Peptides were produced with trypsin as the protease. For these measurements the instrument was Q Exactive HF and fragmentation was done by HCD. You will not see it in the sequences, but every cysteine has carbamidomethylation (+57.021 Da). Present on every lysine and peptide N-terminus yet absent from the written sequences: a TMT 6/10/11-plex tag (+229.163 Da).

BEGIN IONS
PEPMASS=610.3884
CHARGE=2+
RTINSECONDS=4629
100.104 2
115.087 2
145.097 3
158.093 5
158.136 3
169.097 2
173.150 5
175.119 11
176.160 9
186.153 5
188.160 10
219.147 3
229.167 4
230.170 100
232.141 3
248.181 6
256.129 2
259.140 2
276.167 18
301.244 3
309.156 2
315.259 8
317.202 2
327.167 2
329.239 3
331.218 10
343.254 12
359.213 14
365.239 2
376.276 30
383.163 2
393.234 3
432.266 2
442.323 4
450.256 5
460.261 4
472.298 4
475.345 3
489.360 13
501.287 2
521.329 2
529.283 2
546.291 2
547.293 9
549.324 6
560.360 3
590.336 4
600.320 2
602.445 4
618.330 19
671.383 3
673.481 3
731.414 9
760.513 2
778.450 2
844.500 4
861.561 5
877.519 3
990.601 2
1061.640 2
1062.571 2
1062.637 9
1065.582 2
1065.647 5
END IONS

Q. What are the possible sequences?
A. ETSAILK 99%

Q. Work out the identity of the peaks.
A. 230.170 cleaved tag, 331.218 a1, 359.213 b1, 376.276 y1, 432.266 a2, 460.261 b2, 489.360 y2, 529.283 b3-H2O, 547.293 b3, 590.336 a4, 600.320 b4-H2O, 602.445 y3, 618.330 b4, 673.481 y4, 731.414 b5, 760.513 y5, 844.500 b6, 861.561 y6